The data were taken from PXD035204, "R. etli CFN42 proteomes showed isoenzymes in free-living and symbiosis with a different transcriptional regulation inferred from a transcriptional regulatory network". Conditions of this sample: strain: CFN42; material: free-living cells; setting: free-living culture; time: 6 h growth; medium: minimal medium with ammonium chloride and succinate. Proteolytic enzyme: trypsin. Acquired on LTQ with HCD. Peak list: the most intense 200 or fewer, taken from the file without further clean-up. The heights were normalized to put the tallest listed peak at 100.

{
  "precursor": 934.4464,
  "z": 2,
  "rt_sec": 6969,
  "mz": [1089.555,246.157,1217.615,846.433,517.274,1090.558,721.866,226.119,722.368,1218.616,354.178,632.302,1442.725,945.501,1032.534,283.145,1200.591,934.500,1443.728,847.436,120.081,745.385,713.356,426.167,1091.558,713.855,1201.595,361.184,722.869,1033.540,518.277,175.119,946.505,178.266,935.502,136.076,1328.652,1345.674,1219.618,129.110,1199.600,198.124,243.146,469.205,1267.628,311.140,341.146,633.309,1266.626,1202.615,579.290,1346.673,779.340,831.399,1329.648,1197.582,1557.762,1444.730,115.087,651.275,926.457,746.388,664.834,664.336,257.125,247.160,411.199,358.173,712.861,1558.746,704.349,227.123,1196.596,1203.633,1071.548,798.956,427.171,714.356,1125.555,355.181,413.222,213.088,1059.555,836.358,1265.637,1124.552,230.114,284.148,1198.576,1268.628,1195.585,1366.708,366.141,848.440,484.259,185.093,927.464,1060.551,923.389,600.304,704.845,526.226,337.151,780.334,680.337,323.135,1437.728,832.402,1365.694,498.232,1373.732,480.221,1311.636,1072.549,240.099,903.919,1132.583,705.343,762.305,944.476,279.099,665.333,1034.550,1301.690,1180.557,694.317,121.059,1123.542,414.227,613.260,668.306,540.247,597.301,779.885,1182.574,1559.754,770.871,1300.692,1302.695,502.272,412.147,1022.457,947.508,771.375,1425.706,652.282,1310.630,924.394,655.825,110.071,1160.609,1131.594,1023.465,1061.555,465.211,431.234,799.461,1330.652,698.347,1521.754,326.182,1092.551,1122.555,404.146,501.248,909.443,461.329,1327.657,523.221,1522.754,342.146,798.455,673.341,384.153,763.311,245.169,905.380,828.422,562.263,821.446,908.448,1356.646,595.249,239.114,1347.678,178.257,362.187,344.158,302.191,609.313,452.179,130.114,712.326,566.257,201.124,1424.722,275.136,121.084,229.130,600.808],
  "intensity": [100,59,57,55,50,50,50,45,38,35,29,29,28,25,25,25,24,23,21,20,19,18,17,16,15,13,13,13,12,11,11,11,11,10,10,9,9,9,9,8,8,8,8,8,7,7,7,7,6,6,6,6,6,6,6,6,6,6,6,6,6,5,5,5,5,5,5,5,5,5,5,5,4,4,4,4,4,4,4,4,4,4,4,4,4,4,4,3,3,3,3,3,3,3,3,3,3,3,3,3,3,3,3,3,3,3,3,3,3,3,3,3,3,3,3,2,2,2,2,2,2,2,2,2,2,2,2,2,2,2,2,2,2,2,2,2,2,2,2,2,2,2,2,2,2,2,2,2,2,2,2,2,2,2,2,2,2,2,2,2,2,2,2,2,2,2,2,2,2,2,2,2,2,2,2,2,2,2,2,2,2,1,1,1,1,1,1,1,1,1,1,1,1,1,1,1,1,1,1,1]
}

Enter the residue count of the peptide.
Length: 17 residues.

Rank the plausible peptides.
FYDPQQGSVTIDGVDAR (confident, 99%)

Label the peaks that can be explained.
F immonium at 120.081, F immonium M+1 at 121.084, Y immonium at 136.076, y1+ at 175.119, int(DP-CO) at 185.093, int(PQ-CO) at 198.124, int(VT) at 201.124, int(DP) at 213.088, int(PQ) at 226.119, int(PQ) M+1 at 227.123, y2-NH3+ at 229.130, y2+ at 246.157, y2+ M+1 at 247.160, int(QQ) at 257.125, int(YD) at 279.099, a2+ at 283.145, a2+ M+1 at 284.148, b2+ at 311.140, int(DPQ) at 341.146, y3-NH3+ at 344.158, int(PQQ) at 354.178, int(PQQ) M+1 at 355.181, y3+ at 361.184, y3+ M+1 at 362.187, int(PQQG) at 411.199, b3+ at 426.167, b3+ M+1 at 427.171, int(DPQQ) at 469.205, int(PQQGS) at 498.232, y5+ at 517.274, y5+ M+1 at 518.277, b4+ at 523.221, int(PQQGSV) at 597.301, y12-H2O++ at 600.304, y12-H2O++ M+1 at 600.808, y12++ at 609.313, y6+ at 632.302, y6+ M+1 at 633.309, b5+ at 651.275, b5+ M+1 at 652.282, y13-H2O++ at 664.336, y13-H2O++ M+1 at 664.834, y13-H2O++ M+2 at 665.333, y13++ at 673.341, y14-H2O++ at 712.861, y14-NH3++ at 713.356, y14-NH3++ M+1 at 713.855, y14-NH3++ M+2 at 714.356, y14++ at 721.866, y14++ M+1 at 722.368, y14++ M+2 at 722.869, y7+ at 745.385, y7+ M+1 at 746.388, b6-NH3+ at 762.305, b6-NH3+ M+1 at 763.311, y15-NH3++ at 770.871, y15-NH3++ M+1 at 771.375, b6+ at 779.340, y8-H2O+ at 828.422, b7+ at 836.358, y8+ at 846.433, y8+ M+1 at 847.436, y8+ M+2 at 848.440, b8-H2O+ at 905.380, b8+ at 923.389, b8+ M+1 at 924.394, y9+ at 945.501, y9+ M+1 at 946.505, y9+ M+2 at 947.508, b9+ at 1022.457, b9+ M+1 at 1023.465, y10+ at 1032.534, y10+ M+1 at 1033.540, y10+ M+2 at 1034.550, y11-H2O+ at 1071.548, y11-H2O+ M+1 at 1072.549, y11+ at 1089.555, y11+ M+1 at 1090.558, y11+ M+2 at 1091.558, y12-H2O+ at 1199.600, y12-NH3+ at 1200.591, y12-NH3+ M+1 at 1201.595, y12+ at 1217.615, y12+ M+1 at 1218.616, y12+ M+2 at 1219.618, y13-H2O+ at 1327.657, y13-NH3+ at 1328.652, y13-NH3+ M+1 at 1329.648, y13-NH3+ M+2 at 1330.652, y13+ at 1345.674, y13+ M+1 at 1346.673, y13+ M+2 at 1347.678, y14-H2O+ at 1424.722, y14-NH3+ at 1425.706, y14+ at 1442.725, y14+ M+1 at 1443.728, y14+ M+2 at 1444.730, y15+ at 1557.762